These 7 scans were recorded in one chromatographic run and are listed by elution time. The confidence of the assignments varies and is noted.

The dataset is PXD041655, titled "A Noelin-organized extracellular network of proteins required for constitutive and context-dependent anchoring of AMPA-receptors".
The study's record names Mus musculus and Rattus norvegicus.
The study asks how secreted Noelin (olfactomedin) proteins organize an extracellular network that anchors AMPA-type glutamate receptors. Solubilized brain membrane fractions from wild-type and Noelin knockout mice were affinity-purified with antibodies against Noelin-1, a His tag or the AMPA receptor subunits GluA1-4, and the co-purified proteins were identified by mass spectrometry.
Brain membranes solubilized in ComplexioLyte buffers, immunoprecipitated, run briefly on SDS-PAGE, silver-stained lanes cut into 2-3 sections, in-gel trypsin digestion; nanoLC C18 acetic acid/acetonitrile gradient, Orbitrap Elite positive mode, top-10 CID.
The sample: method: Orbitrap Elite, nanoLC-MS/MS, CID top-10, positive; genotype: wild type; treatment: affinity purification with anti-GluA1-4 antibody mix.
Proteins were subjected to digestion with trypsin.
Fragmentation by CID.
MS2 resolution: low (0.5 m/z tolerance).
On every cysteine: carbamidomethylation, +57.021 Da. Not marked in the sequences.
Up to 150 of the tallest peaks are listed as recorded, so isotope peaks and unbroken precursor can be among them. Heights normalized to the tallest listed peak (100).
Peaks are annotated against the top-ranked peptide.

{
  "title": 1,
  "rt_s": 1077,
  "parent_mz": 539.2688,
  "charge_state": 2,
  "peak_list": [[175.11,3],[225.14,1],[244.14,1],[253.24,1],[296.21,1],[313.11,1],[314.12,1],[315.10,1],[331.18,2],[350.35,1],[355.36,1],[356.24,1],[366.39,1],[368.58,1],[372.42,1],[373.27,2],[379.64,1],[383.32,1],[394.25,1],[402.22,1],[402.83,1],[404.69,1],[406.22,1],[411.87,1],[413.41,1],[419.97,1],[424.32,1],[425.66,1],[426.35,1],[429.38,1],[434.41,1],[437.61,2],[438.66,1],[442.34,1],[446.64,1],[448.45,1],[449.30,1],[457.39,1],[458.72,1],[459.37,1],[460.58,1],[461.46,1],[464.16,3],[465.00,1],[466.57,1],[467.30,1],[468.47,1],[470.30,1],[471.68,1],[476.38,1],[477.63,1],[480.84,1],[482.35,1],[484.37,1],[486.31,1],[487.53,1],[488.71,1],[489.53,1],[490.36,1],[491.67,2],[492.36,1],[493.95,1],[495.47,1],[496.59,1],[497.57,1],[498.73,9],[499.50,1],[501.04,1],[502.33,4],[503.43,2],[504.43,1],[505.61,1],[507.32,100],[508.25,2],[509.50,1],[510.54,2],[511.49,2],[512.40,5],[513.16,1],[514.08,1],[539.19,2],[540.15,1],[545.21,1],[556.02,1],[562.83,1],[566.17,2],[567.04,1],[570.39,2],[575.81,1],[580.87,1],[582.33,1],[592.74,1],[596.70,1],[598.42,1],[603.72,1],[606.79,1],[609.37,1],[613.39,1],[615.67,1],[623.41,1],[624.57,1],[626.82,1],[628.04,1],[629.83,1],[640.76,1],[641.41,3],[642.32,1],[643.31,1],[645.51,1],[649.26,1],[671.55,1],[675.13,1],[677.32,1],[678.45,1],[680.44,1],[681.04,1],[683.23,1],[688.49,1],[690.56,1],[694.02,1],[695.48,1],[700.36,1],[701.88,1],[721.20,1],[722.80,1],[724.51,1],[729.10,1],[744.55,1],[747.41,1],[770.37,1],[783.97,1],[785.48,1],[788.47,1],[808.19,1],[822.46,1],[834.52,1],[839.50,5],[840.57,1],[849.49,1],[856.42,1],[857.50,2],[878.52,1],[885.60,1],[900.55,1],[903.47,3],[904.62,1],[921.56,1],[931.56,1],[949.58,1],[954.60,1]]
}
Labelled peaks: [(175.11, "y1"), (512.40, "b4"), (641.41, "b5"), (642.32, "b5 M+1")]
Interpretation: RIIEEM(ox)DR - 90%

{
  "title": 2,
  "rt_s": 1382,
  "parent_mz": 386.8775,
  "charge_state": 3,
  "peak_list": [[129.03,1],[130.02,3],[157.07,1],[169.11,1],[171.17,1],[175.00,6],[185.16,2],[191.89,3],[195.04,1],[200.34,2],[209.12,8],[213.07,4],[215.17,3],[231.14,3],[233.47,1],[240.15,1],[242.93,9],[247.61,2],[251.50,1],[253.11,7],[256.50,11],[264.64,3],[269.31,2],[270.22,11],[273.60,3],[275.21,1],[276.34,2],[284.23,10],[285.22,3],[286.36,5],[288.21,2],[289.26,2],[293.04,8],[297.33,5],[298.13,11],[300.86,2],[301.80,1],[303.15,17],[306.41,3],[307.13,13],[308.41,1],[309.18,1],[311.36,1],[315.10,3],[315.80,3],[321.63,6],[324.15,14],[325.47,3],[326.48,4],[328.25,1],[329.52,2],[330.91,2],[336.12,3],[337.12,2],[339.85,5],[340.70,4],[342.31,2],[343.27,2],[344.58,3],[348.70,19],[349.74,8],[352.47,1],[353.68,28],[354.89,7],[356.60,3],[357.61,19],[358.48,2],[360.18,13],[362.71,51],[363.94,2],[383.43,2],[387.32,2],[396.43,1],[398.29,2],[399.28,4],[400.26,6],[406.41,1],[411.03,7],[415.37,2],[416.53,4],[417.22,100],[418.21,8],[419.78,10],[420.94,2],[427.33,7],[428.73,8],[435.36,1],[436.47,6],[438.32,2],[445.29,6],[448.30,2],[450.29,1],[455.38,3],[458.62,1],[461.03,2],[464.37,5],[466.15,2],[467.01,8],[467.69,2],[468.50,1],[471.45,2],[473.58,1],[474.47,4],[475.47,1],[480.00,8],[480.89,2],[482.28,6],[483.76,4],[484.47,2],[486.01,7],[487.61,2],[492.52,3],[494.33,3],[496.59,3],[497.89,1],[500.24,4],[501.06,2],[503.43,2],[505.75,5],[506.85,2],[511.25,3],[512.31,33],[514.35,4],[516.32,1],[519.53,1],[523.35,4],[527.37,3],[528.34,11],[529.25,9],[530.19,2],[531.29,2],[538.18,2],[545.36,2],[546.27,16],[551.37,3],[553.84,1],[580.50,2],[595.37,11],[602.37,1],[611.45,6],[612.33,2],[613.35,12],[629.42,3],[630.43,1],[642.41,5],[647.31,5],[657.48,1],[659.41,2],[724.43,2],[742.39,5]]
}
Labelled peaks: [(303.15, "y2"), (417.22, "y3"), (546.27, "y4"), (647.31, "y5"), (324.15, "y5²⁺"), (270.22, "b2"), (512.31, "b4"), (613.35, "b5"), (307.13, "b5²⁺"), (742.39, "b6"), (595.37, "b5-H2O"), (298.13, "b5-H2O²⁺"), (362.71, "b6-H2O²⁺"), (419.78, "b7-H2O²⁺"), (418.21, "y3 M+1")]
Interpretation: LRLETENQR - 99%

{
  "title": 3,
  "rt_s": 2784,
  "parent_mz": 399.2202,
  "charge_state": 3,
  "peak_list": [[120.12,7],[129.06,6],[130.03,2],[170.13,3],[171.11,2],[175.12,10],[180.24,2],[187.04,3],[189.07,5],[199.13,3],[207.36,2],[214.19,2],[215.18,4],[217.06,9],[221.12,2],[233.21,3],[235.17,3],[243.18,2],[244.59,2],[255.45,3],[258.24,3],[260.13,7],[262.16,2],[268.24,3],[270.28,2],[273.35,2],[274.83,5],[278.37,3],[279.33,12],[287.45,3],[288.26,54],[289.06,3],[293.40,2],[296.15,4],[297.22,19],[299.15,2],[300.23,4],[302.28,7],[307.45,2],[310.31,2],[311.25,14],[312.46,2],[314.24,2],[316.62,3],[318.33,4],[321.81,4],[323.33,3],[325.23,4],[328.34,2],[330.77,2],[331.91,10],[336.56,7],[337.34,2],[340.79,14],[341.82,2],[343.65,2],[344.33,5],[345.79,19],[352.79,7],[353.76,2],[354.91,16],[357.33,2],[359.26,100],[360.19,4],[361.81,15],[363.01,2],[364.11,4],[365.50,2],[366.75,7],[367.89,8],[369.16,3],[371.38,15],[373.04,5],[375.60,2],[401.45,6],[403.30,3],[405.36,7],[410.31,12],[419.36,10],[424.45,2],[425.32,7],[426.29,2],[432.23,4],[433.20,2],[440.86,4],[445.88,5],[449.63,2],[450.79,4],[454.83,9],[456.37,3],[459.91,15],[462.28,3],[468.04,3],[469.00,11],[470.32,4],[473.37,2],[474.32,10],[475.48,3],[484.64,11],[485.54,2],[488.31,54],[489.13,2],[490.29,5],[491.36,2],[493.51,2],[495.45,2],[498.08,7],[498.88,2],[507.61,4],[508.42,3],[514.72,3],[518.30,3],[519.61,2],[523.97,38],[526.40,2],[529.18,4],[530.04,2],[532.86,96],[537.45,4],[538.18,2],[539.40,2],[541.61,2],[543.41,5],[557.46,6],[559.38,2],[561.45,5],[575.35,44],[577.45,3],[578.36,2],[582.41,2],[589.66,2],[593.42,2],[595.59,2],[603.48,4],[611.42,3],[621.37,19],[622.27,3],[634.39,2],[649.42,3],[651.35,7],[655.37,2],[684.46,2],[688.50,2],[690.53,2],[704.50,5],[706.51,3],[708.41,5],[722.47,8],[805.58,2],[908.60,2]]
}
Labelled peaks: [(175.12, "y1"), (288.26, "y2"), (359.26, "y3"), (488.31, "y4"), (575.35, "y5"), (722.47, "y6"), (361.81, "y6²⁺"), (469.00, "y8²⁺"), (532.86, "y9²⁺"), (260.13, "b2"), (474.32, "b4"), (621.37, "b5"), (311.25, "b5²⁺"), (708.41, "b6"), (354.91, "b6²⁺"), (419.36, "b7²⁺"), (454.83, "b8²⁺"), (279.33, "y5-H2O²⁺"), (459.91, "y8-H2O²⁺"), (523.97, "y9-H2O²⁺"), (345.79, "b6-H2O²⁺"), (410.31, "b7-H2O²⁺"), (120.12, "imm. F"), (360.19, "y3 M+1"), (475.48, "b4 M+1"), (489.13, "y4 M+1"), (622.27, "b5 M+1")]
Interpretation: MKLTFSEAIR - 99%

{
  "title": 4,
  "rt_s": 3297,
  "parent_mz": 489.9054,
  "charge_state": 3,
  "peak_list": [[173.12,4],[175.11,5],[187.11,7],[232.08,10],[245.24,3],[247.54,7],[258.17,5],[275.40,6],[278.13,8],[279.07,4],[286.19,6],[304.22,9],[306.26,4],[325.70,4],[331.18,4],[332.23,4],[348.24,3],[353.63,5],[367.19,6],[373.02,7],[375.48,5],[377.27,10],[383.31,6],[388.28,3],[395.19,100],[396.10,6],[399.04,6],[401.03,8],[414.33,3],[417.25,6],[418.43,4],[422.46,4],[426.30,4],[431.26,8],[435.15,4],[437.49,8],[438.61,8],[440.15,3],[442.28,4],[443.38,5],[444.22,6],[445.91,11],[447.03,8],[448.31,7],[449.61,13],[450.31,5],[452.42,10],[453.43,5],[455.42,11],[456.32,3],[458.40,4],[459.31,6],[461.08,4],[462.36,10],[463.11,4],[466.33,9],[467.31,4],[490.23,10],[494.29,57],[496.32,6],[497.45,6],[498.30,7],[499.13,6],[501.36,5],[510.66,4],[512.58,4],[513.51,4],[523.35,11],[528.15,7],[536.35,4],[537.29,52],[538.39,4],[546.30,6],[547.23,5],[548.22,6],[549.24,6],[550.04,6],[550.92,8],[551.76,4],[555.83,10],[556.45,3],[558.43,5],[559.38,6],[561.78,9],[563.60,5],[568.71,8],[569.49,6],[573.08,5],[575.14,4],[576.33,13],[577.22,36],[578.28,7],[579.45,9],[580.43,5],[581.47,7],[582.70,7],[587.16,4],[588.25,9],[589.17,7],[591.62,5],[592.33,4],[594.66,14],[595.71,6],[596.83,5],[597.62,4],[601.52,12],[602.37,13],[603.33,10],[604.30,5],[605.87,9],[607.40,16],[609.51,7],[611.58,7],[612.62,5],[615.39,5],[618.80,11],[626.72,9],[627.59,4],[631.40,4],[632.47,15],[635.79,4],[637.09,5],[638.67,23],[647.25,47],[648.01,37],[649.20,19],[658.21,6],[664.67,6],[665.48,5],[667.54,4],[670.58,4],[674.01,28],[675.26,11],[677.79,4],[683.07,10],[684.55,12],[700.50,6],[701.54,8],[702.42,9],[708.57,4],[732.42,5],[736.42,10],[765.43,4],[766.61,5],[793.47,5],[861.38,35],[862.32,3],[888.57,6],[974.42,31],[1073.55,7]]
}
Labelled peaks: [(175.11, "y1"), (232.08, "y2"), (395.19, "y3"), (494.29, "y4"), (607.40, "y5"), (304.22, "y5²⁺"), (736.42, "y6"), (793.47, "y7"), (605.87, "y11²⁺"), (258.17, "b2"), (576.33, "b5"), (675.26, "b6"), (732.42, "b7"), (861.38, "b8"), (974.42, "b9"), (1073.55, "b10"), (537.29, "b10²⁺"), (618.80, "b11²⁺"), (647.25, "b12²⁺"), (377.27, "y3-H2O"), (396.10, "y3 M+1"), (862.32, "b8 M+1")]
Interpretation: AWNGM(ox)VGELVYGR - 99%

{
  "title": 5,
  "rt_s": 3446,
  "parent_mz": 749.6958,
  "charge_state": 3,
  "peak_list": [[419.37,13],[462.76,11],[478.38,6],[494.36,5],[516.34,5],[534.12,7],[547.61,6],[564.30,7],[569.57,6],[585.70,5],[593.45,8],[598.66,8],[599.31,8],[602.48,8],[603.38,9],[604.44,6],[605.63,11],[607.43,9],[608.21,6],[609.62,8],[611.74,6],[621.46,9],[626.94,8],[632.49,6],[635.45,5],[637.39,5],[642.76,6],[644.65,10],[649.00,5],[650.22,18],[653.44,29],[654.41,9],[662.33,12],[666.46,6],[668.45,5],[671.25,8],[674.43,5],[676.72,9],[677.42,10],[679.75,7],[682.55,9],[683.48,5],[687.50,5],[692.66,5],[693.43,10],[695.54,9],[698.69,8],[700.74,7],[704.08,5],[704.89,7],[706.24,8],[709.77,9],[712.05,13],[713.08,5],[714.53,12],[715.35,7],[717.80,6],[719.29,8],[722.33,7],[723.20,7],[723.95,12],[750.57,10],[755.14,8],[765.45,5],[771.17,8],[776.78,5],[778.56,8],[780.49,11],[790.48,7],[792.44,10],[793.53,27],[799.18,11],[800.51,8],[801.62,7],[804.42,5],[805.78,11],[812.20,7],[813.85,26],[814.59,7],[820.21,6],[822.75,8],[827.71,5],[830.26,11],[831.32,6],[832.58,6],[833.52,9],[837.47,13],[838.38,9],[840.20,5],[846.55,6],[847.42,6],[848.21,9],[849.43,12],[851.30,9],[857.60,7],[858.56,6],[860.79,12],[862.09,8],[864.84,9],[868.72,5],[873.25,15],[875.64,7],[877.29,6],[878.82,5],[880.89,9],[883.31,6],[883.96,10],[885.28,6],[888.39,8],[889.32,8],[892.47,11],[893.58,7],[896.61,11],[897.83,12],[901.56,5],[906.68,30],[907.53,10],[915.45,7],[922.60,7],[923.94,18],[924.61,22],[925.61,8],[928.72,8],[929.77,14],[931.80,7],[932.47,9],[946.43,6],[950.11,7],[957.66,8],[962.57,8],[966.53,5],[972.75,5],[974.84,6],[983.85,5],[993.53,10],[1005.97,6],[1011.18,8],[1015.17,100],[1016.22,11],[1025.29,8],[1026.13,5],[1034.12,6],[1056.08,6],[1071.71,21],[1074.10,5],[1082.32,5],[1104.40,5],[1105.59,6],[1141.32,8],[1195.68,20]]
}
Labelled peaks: [(621.46, "y6"), (478.38, "b5"), (837.47, "b8"), (419.37, "b8²⁺"), (924.61, "b9"), (462.76, "b9²⁺"), (605.63, "b12²⁺"), (813.85, "b16²⁺"), (957.66, "b19²⁺"), (1015.17, "b20²⁺"), (1071.71, "b21²⁺"), (925.61, "b9 M+1")]
Interpretation: AVHAVPYVSPGMGM(ox)NVSVTDLS - 50% or AVHAVPYVSPGM(ox)GMNVSVTDLS - 35%

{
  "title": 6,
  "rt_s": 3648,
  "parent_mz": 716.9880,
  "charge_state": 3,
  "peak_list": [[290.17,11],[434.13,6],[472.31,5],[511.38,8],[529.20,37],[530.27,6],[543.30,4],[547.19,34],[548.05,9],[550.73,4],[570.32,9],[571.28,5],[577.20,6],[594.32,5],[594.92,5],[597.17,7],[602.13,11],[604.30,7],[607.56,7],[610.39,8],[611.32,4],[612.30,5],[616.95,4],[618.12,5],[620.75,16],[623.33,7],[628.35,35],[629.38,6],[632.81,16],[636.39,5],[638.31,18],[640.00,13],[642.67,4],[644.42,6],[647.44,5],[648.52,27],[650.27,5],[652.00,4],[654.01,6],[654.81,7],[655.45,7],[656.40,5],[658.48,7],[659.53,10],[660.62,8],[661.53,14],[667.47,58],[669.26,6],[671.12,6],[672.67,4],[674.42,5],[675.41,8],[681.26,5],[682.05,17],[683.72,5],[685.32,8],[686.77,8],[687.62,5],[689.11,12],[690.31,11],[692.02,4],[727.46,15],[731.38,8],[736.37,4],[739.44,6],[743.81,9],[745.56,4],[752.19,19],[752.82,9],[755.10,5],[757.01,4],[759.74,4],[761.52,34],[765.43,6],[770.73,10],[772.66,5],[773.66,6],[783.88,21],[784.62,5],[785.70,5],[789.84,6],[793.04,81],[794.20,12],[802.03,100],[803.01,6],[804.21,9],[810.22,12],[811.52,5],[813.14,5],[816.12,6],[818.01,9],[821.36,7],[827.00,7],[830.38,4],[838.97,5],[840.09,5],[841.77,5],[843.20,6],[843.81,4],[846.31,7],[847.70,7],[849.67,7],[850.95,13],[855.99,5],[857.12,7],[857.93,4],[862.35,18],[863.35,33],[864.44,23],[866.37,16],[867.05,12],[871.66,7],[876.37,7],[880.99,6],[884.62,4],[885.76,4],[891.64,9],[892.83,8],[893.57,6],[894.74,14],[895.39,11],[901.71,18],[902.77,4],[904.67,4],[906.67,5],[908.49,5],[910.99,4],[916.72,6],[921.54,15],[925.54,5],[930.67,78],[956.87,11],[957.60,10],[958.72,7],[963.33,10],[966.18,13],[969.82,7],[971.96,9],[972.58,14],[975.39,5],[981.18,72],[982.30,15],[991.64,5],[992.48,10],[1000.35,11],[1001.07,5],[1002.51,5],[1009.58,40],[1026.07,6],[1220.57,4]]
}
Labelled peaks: [(290.17, "y3"), (628.35, "y7"), (802.03, "y16²⁺"), (966.18, "y19²⁺"), (434.13, "b4"), (547.19, "b5"), (644.42, "b6"), (804.21, "b7"), (667.47, "b12²⁺"), (761.52, "b14²⁺"), (810.22, "b15²⁺"), (866.37, "b16²⁺"), (894.74, "b17²⁺"), (930.67, "b18²⁺"), (981.18, "b19²⁺"), (1009.58, "b20²⁺"), (610.39, "y7-H2O"), (793.04, "y16-H2O²⁺"), (529.20, "b5-H2O"), (921.54, "b18-H2O²⁺"), (971.96, "b19-H2O²⁺"), (548.05, "b5 M+1"), (611.32, "y7-H2O M+1"), (629.38, "y7 M+1")]
Interpretation: SMQSIPCMSHSSGMPLGATGL - 99%

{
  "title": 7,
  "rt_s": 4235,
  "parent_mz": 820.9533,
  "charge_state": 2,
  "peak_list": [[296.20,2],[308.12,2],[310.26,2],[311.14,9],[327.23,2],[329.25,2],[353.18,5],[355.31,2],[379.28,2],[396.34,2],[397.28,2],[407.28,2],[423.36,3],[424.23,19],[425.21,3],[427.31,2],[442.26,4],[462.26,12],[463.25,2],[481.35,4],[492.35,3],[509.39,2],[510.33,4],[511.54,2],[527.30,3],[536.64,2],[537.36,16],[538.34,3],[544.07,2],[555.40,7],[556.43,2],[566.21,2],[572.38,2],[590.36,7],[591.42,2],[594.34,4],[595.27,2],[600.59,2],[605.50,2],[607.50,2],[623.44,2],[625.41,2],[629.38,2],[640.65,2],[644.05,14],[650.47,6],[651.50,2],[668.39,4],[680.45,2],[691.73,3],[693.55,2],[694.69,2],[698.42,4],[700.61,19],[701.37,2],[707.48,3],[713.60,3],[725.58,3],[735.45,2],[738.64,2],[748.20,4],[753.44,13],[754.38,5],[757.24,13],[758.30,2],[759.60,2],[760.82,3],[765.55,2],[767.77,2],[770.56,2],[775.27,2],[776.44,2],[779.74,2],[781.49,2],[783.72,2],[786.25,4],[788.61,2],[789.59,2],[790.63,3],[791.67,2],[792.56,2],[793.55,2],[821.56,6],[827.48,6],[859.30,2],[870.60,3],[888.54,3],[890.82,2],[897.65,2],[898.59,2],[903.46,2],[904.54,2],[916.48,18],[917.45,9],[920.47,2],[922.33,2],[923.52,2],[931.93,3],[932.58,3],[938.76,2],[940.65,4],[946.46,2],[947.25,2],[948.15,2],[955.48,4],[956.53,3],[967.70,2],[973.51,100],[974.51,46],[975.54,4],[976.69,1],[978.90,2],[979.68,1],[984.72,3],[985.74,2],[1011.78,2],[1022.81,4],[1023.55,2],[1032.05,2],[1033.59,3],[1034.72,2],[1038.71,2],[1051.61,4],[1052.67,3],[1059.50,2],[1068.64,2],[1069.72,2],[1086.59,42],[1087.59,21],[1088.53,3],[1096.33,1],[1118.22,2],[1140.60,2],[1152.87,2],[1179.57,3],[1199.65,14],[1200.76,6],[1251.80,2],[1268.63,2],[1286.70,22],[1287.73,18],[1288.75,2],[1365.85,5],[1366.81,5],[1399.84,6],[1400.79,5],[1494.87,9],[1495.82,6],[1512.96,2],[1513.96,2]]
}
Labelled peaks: [(462.26, "y3"), (590.36, "y4"), (753.44, "y5"), (916.48, "y6"), (973.51, "y7"), (1086.59, "y8"), (1199.65, "y9"), (1286.70, "y10"), (644.05, "y10²⁺"), (1399.84, "y11"), (700.61, "y11²⁺"), (1512.96, "y12"), (757.24, "y12²⁺"), (442.26, "b5"), (555.40, "b6"), (668.39, "b7"), (725.58, "b8"), (888.54, "b9"), (1051.61, "b10"), (1365.85, "b12"), (1494.87, "b13"), (572.38, "y4-H2O"), (735.45, "y5-H2O"), (955.48, "y7-H2O"), (1068.64, "y8-H2O"), (424.23, "b5-H2O"), (537.36, "b6-H2O"), (650.47, "b7-H2O"), (707.48, "b8-H2O"), (870.60, "b9-H2O"), (1033.59, "b10-H2O"), (327.23, "a4"), (527.30, "a6"), (425.21, "b5-H2O M+1"), (463.25, "y3 M+1"), (538.34, "b6-H2O M+1"), (556.43, "b6 M+1"), (591.42, "y4 M+1"), (651.50, "b7-H2O M+1"), (754.38, "y5 M+1"), (917.45, "y6 M+1"), (974.51, "y7 M+1"), (1034.72, "b10-H2O M+1"), (1052.67, "b10 M+1"), (1069.72, "y8-H2O M+1"), (1087.59, "y8 M+1"), (1200.76, "y9 M+1"), (1287.73, "y10 M+1"), (1366.81, "b12 M+1"), (1400.79, "y11 M+1"), (1513.96, "y12 M+1")]
Interpretation: GAILSLLGYYKWEK - 99%